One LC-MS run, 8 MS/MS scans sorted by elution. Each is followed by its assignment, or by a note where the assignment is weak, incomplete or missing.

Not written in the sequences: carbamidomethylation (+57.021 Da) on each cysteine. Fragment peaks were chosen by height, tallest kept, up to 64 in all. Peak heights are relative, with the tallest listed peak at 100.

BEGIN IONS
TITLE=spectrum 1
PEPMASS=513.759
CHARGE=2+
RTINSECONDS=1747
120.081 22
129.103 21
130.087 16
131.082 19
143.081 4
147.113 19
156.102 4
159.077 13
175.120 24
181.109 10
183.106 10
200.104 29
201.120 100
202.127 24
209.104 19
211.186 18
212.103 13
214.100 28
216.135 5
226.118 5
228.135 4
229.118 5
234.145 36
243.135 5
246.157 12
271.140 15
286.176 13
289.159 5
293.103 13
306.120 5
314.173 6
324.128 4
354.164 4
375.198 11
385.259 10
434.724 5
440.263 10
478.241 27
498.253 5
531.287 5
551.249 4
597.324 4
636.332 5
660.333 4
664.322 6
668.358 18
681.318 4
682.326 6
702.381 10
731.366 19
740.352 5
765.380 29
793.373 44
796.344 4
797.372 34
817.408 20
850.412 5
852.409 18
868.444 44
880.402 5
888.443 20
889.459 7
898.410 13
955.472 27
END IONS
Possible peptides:
1) ASAEAVLESK with a sodium ion in place of a proton (+21.982 Da); the site is not settled	0.90
Ion assignments: {"147.113": "y1", "234.145": "y2", "498.253": "y4", "597.324": "y5", "668.358": "y6", "868.444": "y8", "434.724": "y8++", "955.472": "y9", "478.241": "y9++", "159.077": "b2", "793.373": "b8", "880.402": "b9", "129.103": "y1-H2O", "130.087": "y1-NH3", "216.135": "y2-H2O", "212.103": "b3-H2O", "131.082": "a2", "765.380": "a8", "852.409": "a9"}

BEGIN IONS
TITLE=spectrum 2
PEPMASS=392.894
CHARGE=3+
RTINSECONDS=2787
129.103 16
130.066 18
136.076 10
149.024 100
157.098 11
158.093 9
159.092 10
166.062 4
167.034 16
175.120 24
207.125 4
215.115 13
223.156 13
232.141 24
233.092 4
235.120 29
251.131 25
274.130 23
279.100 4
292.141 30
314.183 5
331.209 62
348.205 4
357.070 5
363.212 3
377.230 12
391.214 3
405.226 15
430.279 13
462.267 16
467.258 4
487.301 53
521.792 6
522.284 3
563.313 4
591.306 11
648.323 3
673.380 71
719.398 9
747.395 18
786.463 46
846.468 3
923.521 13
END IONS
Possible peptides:
1) VGPHLWGVVGR	0.99
Modified residues: none | Chemical formula: C55H85N17O12 | Residues whose order the peaks leave open: V1-G2
Ion assignments: {"175.120": "y1", "232.141": "y2", "331.209": "y3", "430.279": "y4", "487.301": "y5", "673.380": "y6", "786.463": "y7", "923.521": "y8", "462.267": "y8++", "157.098": "b2", "391.214": "b4", "747.395": "b7", "846.468": "b8", "158.093": "y1-NH3", "215.115": "y2-NH3", "314.183": "y3-NH3", "129.103": "a2", "363.212": "a4", "719.398": "a7", "207.125": "PH-CO internal", "235.120": "PH internal", "292.141": "GPH internal", "348.205": "PHL internal", "405.226": "GPHL internal", "591.306": "PHLWG internal", "159.092": "W immonium"}

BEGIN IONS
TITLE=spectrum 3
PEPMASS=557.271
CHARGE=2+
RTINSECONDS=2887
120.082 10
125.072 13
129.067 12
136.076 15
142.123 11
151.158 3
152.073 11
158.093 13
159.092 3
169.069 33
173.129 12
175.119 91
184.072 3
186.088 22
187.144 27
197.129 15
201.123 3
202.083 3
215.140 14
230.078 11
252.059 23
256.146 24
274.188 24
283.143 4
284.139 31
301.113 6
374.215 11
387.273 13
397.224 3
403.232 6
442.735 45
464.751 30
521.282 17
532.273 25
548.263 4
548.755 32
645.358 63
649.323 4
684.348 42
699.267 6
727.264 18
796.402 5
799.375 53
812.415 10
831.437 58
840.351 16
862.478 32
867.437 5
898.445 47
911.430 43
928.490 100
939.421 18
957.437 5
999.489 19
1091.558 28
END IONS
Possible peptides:
1) NDAFQELVR plus a sodium ion in place of a proton (+21.982 Da), site not determined	0.90
Ion assignments: {"175.119": "y1", "274.188": "y2", "387.273": "y3", "862.478": "y7", "999.489": "y8", "252.059": "b2", "727.264": "b6", "840.351": "b7", "939.421": "b8", "158.093": "y1-NH3", "699.267": "a6", "911.430": "a8", "548.263": "precursor-H2O++", "548.755": "precursor-NH3++", "120.082": "F immonium"}

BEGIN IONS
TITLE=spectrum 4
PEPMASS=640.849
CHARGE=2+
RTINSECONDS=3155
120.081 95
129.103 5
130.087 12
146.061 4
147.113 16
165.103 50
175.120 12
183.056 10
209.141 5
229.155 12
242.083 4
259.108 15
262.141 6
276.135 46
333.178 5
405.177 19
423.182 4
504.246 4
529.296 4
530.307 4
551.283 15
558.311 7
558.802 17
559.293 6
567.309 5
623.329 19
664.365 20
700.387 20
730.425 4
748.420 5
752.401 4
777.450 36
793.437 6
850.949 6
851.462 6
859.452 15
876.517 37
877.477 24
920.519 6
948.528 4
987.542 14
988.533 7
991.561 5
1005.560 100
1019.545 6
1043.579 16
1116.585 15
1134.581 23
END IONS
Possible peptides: unassigned

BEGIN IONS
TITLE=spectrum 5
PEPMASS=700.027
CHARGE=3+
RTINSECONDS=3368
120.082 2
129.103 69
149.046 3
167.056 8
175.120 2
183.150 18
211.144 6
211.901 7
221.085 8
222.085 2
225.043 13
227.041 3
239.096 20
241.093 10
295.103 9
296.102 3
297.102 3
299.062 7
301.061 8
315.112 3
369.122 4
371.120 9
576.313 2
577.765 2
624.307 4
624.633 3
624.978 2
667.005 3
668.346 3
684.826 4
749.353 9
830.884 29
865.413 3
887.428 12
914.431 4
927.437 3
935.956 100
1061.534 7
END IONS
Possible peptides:
1) VKPIYETLPGWSETTAGAR + a sodium ion in place of a proton (+21.982 Da) (site open)	0.40
2) none of these	0.60
Ion assignments: {"175.120": "y1", "576.313": "y6", "577.765": "y11++", "684.826": "y13++", "749.353": "y14++", "830.884": "y15++", "887.428": "y16++", "935.956": "y17++", "624.307": "y17+++", "667.005": "y18+++", "927.437": "y17-NH3++", "211.144": "b2-NH3"}

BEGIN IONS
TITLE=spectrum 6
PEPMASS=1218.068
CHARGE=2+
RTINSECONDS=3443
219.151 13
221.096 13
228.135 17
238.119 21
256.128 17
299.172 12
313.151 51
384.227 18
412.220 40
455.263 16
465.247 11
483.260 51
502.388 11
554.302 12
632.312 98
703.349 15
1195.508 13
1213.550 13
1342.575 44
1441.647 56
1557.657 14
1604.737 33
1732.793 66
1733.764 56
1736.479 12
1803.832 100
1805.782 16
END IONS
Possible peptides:
1) FVGEDGQTIEHEVYQAPSAGVAM	0.90
Modified residues: none | Chemical formula: C106H159N27O37S | Termini: one end was not made by the enzyme | Residues whose order the peaks leave open: F1-H11, E12-V13, P17-V21, A22-M23
Ion assignments: {"221.096": "y2", "632.312": "y7", "703.349": "y8", "1213.550": "b11", "1441.647": "b13", "1604.737": "b14", "1732.793": "b15", "1803.832": "b16", "219.151": "a2", "228.135": "AGV internal", "299.172": "AGVA internal", "313.151": "PSAG internal", "412.220": "PSAGV internal", "483.260": "PSAGVA internal"}

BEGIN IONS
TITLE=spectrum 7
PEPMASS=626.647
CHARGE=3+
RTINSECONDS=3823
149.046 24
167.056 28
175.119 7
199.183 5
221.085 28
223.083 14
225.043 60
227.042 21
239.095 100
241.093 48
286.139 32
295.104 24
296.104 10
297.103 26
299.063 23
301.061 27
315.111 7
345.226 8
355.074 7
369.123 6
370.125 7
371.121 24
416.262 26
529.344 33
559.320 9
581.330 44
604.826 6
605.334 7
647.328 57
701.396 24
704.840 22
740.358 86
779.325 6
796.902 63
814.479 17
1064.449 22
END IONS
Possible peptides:
1) GDIIADGPSTDLGDLALGR and a sodium ion in place of a proton (+21.982 Da), position not fixed by the fragments	0.90
Ion assignments: {"175.119": "y1", "345.226": "y3", "416.262": "y4", "529.344": "y5", "701.396": "y7", "814.479": "y8", "647.328": "y13++", "704.840": "y14++", "740.358": "y15++", "796.902": "y16++", "286.139": "b3", "1064.449": "b11"}

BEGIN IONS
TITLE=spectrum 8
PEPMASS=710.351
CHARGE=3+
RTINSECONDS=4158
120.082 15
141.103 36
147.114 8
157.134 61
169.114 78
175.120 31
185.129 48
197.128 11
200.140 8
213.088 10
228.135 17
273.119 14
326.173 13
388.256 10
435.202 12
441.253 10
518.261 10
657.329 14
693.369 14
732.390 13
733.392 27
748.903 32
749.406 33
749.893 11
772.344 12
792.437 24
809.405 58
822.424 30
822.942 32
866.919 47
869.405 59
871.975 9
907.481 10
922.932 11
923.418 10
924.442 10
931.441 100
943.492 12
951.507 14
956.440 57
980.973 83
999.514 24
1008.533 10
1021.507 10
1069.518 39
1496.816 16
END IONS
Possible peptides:
1) APVEDTNFVLNDVLNYQR with a sodium ion in place of a proton (+21.982 Da) (unlocalised)	0.40
2) none of these	0.60
Ion assignments: {"175.120": "y1", "693.369": "y5", "792.437": "y6", "809.405": "y13++", "866.919": "y14++", "931.441": "y15++", "980.973": "y16++", "922.932": "y15-NH3++", "956.440": "b9-NH3", "1069.518": "b10-NH3", "141.103": "a2", "197.128": "PV internal", "200.140": "LN-CO internal", "228.135": "LN internal", "326.173": "PVE internal", "120.082": "F immonium"}

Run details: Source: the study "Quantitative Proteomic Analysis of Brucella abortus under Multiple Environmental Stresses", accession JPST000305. Species of origin: Brucella abortus. The sample: strain: 104-M; material: cells. Cleavage enzyme: trypsin. Data were collected on Q Exactive.